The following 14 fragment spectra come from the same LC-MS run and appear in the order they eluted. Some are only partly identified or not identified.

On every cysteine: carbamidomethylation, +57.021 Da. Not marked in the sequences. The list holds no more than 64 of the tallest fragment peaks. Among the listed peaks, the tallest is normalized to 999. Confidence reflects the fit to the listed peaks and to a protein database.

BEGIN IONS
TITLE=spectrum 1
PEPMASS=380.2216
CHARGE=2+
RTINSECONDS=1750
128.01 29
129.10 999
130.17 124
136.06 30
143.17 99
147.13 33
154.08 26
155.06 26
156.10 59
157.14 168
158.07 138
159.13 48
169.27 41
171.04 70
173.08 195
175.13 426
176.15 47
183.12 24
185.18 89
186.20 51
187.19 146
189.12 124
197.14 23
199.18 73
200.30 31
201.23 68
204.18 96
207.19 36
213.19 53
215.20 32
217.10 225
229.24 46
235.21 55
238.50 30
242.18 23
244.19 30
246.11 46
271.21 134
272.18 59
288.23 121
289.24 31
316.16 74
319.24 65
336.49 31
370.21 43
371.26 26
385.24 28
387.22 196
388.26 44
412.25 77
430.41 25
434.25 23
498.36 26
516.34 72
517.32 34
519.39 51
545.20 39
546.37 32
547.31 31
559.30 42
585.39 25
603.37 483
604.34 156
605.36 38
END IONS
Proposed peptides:
#1 GVSEVLR: 70%
Neutral mass: 758.429 Da
Assigned peaks: 175.13 y1; 288.23 y2; 387.22 y3; 516.34 y4; 603.37 y5; 157.14 b2; 244.19 b3; 271.21 y2-NH3; 498.36 y4-H2O; 129.10 a2; 388.26 y3 isotope; 604.34 y5 isotope

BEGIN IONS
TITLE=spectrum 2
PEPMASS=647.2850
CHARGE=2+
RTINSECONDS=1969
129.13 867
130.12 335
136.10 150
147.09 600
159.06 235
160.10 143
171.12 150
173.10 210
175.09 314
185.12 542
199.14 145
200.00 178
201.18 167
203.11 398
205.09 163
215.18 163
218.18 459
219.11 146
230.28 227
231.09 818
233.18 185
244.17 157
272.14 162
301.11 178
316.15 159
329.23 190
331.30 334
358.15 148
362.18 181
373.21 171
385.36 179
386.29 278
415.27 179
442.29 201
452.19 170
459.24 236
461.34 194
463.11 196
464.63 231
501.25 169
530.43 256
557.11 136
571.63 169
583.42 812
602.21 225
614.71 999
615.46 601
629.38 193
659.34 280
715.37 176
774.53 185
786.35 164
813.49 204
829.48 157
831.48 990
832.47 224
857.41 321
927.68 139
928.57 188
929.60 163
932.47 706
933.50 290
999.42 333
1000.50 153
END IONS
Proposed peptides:
#1 DDMTGDEAQIAK: 99%
Modifications: none | Neutral mass: 1292.555 Da | Residues the ladder does not order: none
Assigned peaks: 147.09 y1; 218.18 y2; 331.30 y3; 459.24 y4; 530.43 y5; 659.34 y6; 774.53 y7; 831.48 y8; 932.47 y9; 231.09 b2; 362.18 b3; 463.11 b4; 129.13 y1-H2O; 442.29 y4-NH3; 203.11 a2; 832.47 y8 isotope; 933.50 y9 isotope

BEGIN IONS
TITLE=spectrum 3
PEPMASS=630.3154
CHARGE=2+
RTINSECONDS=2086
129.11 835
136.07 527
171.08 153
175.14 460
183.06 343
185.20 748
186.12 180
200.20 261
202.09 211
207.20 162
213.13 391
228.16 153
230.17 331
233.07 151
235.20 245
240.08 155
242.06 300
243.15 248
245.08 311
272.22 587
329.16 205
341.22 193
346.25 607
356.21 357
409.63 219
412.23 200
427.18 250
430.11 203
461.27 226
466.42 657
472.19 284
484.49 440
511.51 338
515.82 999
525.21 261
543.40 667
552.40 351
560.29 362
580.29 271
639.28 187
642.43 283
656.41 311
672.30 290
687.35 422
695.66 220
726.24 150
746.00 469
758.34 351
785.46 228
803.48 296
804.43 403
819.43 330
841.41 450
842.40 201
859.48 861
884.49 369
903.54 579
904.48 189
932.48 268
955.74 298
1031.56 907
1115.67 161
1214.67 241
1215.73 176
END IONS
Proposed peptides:
#1 GVPM[+15.9949]TAGCVVPR: 90%
Modifications: oxidation on M4 | Neutral mass: 1258.616 Da | Residues the ladder does not order: G1-V2, P3-M4, G7-V10
Assigned peaks: 175.14 y1; 272.22 y2; 687.35 y6; 758.34 y7; 859.48 y8; 552.40 y10 2+; 129.11 a2

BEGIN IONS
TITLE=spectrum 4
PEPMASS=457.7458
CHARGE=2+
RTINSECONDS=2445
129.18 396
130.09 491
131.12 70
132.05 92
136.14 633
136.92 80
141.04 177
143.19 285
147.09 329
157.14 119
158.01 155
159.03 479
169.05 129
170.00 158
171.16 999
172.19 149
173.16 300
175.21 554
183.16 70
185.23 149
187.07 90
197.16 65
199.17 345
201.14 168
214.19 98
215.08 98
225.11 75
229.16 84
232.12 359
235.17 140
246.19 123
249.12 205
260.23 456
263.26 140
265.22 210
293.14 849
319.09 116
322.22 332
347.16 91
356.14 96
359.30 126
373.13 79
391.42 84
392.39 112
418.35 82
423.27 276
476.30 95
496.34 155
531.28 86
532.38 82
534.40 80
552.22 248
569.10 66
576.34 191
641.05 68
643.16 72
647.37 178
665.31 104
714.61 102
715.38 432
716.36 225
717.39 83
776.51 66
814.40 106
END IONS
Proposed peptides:
#1 GLPASWAGR: 65%
Neutral mass: 913.477 Da
Assigned peaks: 175.21 y1; 232.12 y2; 576.34 y5; 647.37 y6; 171.16 b2; 157.14 y1-H2O; 214.19 y2-H2O; 665.31 b7-H2O; 143.19 a2; 159.03 immonium W

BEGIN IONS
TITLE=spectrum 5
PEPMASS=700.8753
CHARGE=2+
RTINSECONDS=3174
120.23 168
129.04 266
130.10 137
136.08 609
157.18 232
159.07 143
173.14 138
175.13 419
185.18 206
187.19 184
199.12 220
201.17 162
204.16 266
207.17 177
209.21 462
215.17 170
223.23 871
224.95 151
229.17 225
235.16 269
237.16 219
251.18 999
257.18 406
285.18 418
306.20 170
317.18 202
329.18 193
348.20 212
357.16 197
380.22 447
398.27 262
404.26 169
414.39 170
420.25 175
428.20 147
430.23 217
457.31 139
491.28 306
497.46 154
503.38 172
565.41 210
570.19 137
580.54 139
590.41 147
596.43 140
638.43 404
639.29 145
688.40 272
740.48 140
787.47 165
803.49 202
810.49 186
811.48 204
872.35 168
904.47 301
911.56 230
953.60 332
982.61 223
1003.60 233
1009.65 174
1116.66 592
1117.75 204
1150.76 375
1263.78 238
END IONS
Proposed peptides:
#1 HFYGGVLGLPQGR: 95%
Modifications: none | Neutral mass: 1399.736 Da | Residues the ladder does not order: G4-V6, L7-L9, P10-G12
Assigned peaks: 175.13 y1; 457.31 y4; 740.48 y7; 953.60 y10; 1116.66 y11; 1263.78 y12; 285.18 b2; 157.18 y1-H2O; 215.17 y2-NH3; 430.23 b3-H2O; 257.18 a2; 420.25 a3; 803.49 a8; 120.23 immonium F; 136.08 immonium Y; 1117.75 y11 isotope

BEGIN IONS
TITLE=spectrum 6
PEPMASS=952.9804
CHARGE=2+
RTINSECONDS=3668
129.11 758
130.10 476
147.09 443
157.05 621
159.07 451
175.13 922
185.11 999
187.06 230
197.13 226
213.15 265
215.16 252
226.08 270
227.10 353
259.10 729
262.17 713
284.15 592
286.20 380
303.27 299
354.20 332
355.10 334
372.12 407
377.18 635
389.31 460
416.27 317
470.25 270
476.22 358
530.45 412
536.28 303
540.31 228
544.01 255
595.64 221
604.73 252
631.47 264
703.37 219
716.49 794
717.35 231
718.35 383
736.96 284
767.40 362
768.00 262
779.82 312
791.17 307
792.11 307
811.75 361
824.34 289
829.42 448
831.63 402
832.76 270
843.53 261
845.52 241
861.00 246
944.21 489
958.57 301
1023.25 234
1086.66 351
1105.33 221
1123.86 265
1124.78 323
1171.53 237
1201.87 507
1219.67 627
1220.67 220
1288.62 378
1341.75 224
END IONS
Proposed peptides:
#1 EELANEPYKLELVDDK: 98%
Modifications: none | Neutral mass: 1903.946 Da | Residues the ladder does not order: A4-E6, P7-K9, E11-L12
Assigned peaks: 147.09 y1; 262.17 y2; 377.18 y3; 476.22 y4; 718.35 y6; 831.63 y7; 1219.67 y10; 767.40 y13 2+; 259.10 b2; 372.12 b3; 129.11 y1-H2O; 354.20 b3-H2O; 540.31 b5-NH3; 944.21 prec-H2O 2+; 832.76 y7 isotope; 1220.67 y10 isotope

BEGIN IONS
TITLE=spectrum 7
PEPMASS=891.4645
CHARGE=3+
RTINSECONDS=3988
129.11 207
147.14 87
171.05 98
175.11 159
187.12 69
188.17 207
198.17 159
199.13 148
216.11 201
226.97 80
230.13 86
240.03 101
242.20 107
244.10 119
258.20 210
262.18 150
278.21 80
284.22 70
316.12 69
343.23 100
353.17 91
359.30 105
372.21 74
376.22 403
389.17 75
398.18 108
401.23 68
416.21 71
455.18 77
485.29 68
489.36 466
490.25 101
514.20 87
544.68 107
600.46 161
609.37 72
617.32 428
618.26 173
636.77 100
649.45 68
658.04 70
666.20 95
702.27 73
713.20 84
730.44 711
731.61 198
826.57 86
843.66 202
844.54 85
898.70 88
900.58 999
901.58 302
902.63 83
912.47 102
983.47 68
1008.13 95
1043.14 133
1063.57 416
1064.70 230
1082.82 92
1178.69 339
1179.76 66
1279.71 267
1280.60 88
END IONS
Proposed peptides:
#1 TGHGIGLSVHEEPYIVAGNNLPLER: 90%
Modifications: none | Neutral mass: 2671.372 Da | Residues the ladder does not order: T1-G4, I5-G6, L7-E11, E12-P13, Y14-I15, G18-L21, P22-E24
Assigned peaks: 175.11 y1; 514.20 y4; 912.47 y8; 983.47 y9; 1082.82 y10; 353.17 b4; 262.18 b6 2+; 544.68 b11 2+; 658.04 b13 2+; 1178.69 y11-NH3; 278.21 b3-H2O; 600.46 b12-H2O 2+; 900.58 b18-H2O 2+; 730.44 b14-H2O 2+ or y20-H2O 3+; 1179.76 y11-NH3 isotope

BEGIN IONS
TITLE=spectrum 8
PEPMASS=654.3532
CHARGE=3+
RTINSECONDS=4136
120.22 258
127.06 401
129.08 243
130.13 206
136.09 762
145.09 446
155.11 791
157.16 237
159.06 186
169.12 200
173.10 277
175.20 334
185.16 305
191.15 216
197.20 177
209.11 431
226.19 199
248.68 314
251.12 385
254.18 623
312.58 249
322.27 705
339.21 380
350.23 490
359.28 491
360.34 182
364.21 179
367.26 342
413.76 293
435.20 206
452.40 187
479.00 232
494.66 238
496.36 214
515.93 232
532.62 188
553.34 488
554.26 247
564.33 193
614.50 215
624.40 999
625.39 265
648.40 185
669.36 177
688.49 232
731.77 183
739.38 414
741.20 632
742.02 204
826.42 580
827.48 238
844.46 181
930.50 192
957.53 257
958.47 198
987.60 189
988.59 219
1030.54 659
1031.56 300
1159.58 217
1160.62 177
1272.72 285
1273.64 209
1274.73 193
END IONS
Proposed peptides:
#1 GPVLIHALEGFSDAGHAIR picked at isotope +1: 90%
Modifications: none | Neutral mass: 1960.038 Da (M+1 peak) | Residues the ladder does not order: G1-P2, H6-A7, A17-I18
Assigned peaks: 175.20 y1; 359.28 y3; 496.36 y4; 248.68 y4 2+; 553.34 y5; 624.40 y6; 739.38 y7; 826.42 y8; 413.76 y8 2+; 1030.54 y10; 515.93 y10 2+; 1159.58 y11; 1272.72 y12; 741.20 y14 2+; 155.11 b2; 254.18 b3; 367.26 b4; 688.49 b7; 930.50 b9; 987.60 b10; 157.16 y1-H2O; 127.06 a2; 226.19 a3; 452.40 a5; 494.66 b10 2+ or y14 3+; 648.40 prec-H2O 3+; 120.22 immonium F; 625.39 y6 isotope; 827.48 y8 isotope; 1031.56 y10 isotope; 1160.62 y11 isotope; 1273.64 y12 isotope

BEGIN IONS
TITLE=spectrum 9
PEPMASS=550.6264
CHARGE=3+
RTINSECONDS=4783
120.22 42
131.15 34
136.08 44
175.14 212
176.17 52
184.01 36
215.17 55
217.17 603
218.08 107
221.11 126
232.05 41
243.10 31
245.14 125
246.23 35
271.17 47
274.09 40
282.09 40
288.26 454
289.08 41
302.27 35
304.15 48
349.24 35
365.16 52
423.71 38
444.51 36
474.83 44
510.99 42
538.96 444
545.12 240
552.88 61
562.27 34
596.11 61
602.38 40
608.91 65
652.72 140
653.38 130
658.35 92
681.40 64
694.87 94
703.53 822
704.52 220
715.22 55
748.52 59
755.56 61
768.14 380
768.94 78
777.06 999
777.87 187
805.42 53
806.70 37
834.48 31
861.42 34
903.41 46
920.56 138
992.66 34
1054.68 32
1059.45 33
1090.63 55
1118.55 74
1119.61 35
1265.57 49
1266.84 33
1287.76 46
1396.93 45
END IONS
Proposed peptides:
#1 PFTLDRDFIQEIR: 90%
Modifications: none | Neutral mass: 1648.857 Da | Residues the ladder does not order: L4-D5, I9-E11
Assigned peaks: 175.14 y1; 288.26 y2; 658.35 y5; 805.42 y6; 920.56 y7; 538.96 y8 2+; 652.72 y10 2+; 703.53 y11 2+; 777.06 y12 2+; 245.14 b2; 271.17 y2-NH3; 768.14 y12-H2O 2+; 217.17 a2; 694.87 y11-NH3 2+ or y11-H2O 2+; 120.22 immonium F

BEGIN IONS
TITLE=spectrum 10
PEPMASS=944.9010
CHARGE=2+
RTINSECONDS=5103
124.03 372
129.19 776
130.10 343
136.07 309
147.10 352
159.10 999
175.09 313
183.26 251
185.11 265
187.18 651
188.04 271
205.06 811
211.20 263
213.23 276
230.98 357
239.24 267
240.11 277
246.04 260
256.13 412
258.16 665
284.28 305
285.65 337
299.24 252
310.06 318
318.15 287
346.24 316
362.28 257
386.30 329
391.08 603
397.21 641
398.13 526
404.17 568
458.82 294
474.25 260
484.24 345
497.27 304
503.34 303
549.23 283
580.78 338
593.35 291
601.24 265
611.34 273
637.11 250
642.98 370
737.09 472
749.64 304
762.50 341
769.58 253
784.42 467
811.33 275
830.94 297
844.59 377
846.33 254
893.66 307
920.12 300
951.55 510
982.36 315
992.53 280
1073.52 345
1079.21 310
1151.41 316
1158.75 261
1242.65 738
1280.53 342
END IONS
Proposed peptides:
#1 GM[+15.9949]WAM[+15.9949]TDLMADMVEQK: 98%
Modifications: oxidation on M2 and oxidation on M5 | Neutral mass: 1887.787 Da | Residues the ladder does not order: G1-M2, A4-M5, T6-L8, M9-M12, E14-Q15
Assigned peaks: 147.10 y1; 404.17 y3; 503.34 y4; 951.55 y8; 1280.53 y11; 205.06 b2; 391.08 b3; 159.10 immonium W

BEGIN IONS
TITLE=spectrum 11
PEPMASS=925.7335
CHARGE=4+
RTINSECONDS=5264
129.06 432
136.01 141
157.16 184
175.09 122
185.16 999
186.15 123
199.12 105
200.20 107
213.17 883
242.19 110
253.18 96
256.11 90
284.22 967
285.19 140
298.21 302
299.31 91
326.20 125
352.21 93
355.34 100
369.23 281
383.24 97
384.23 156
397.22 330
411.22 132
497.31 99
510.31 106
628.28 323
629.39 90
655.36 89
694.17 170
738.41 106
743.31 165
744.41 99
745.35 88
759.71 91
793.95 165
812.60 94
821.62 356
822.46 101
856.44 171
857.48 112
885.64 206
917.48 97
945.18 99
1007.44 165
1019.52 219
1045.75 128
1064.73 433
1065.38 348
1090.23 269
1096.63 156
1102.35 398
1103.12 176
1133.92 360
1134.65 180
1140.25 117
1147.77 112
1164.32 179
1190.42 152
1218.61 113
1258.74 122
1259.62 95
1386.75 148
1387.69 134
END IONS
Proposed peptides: unassigned
Neutral mass: 3698.905 Da

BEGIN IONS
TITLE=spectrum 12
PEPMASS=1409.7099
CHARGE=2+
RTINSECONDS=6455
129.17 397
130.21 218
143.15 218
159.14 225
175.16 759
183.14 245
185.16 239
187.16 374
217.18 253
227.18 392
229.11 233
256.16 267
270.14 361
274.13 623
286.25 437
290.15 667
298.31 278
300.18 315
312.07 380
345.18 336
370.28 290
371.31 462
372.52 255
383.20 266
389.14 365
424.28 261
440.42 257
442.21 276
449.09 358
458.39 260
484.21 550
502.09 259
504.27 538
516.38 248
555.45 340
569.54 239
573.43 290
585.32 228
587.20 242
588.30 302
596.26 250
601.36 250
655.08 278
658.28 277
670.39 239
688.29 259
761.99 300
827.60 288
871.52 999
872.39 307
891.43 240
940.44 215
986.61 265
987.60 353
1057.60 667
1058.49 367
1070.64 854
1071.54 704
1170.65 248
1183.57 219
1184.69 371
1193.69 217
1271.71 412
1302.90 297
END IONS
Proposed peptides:
#1 DTATLADLADKYGDALLPLQLDVDDR picked at isotope +1: 90%
Modifications: none | Neutral mass: 2817.405 Da (M+1 peak) | Residues the ladder does not order: D1-T2, A3-T4, L5-A6, L8-D10, K11-L16, P18-D22, V23-D24
Assigned peaks: 175.16 y1; 290.15 y2; 504.27 y4; 1070.64 y9; 1183.57 y10; 217.18 b2; 389.14 b4; 573.43 b6; 688.29 b7; 987.60 b10; 601.36 y5-H2O; 270.14 b3-H2O; 484.21 b5-H2O; 670.39 b7-H2O; 1071.54 y9 isotope

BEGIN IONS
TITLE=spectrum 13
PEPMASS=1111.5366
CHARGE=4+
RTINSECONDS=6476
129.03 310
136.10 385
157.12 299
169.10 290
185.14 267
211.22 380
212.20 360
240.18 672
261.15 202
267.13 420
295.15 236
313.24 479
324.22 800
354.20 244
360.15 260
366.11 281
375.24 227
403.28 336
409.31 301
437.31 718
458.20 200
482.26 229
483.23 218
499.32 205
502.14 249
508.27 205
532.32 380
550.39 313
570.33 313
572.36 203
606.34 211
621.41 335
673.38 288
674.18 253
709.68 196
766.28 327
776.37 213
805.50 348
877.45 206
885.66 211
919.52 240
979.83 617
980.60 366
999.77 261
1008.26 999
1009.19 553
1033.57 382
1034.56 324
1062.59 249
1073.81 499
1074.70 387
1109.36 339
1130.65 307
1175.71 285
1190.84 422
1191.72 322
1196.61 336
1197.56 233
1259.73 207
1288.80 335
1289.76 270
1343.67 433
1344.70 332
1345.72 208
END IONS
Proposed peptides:
#1 ALQWALIEHILGANPAAYMYAMGPGMSEIFYNNGTDEQKK: 99%
Modifications: none | Neutral mass: 4442.117 Da | Residues the ladder does not order: A1-L2, L6-H9, A13-A17, Y18-M19, A21-I29, G34-T35, Q38-K40
Assigned peaks: 403.28 y3; 532.32 y4; 324.22 y5 2+; 805.50 y7; 919.52 y8; 1033.57 y9; 1196.61 y10; 1343.67 y11; 1109.36 y20 2+; 1190.84 y21 2+; 185.14 b2; 313.24 b3; 499.32 b4; 570.33 b5; 1062.59 b9; 1175.71 b10; 1288.80 b11; 673.38 b12 2+; 885.66 b17 2+; 295.15 b3-H2O; 482.26 b4-NH3; 157.12 a2 or b3 2+; 136.10 immonium Y; 1197.56 y10 isotope; 1289.76 b11 isotope; 1344.70 y11 isotope

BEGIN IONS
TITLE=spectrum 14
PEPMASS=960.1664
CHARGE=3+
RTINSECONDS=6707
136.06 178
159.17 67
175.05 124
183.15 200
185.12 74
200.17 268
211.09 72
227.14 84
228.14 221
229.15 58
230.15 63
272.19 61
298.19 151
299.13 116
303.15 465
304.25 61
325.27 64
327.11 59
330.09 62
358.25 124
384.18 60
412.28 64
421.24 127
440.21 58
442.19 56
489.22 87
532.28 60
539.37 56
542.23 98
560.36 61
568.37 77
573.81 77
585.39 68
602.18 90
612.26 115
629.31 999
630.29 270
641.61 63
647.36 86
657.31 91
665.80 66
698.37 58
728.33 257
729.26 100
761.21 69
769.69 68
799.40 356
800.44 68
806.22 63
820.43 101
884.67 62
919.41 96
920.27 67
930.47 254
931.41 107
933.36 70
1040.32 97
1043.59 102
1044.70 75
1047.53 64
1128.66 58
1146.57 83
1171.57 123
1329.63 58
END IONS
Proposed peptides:
#1 ALRDAMAADERVLVFGEDVATLGGVFR: 65%
Neutral mass: 2877.477 Da
Assigned peaks: 175.05 y1; 421.24 y3; 211.09 y3 2+; 820.43 y8; 919.41 y9; 612.26 y17 3+; 1040.32 y19 2+; 185.12 b2; 1146.57 y11-NH3; 920.27 y9 isotope

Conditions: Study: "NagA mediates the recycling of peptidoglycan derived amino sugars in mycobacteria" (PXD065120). The biological source of the sample is Mycolicibacterium smegmatis. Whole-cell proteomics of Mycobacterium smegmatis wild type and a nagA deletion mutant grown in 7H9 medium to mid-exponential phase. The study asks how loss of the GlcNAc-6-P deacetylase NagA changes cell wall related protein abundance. Conditions of this sample: material: whole cells; medium: Middlebrook 7H9; time: mid-exponential phase (OD600 0.8); genotype: wild type. The peptides result from digestion with trypsin. Data were collected on Orbitrap Fusion. Fragment masses are of low resolution, good to about 0.5 m/z.